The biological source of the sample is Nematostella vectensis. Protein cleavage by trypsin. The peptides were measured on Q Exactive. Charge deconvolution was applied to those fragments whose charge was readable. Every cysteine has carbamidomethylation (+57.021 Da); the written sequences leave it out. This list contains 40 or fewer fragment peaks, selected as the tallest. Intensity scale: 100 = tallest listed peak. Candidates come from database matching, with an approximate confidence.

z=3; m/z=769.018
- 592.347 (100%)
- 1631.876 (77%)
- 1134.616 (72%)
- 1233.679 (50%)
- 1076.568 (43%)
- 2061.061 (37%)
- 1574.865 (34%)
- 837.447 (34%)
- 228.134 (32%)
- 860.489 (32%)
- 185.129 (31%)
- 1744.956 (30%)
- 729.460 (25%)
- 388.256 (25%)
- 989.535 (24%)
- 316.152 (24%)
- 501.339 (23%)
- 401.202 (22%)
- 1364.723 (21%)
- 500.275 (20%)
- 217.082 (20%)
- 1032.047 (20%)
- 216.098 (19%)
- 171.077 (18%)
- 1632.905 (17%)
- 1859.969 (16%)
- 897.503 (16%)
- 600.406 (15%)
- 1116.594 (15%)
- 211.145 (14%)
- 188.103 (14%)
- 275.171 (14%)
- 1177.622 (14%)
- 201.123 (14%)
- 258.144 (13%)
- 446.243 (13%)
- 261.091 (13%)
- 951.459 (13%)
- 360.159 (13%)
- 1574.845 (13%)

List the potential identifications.
NTMTTMTSEMTSEMEVLLQK
Posterior probability: 99%
Next best: nothing close

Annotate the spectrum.
* 188.103 = a2
* 216.098 = b2
* 258.144 = y2-NH3
* 275.171 = y2
* 360.159 = MEV internal
* 388.256 = y3
* 501.339 = y4
* 600.406 = y5
* 860.489 = y7
* 989.535 = y8
* 1076.568 = y9
* 1177.622 = y10

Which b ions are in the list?
b2.

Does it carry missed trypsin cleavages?
Zero missed sites.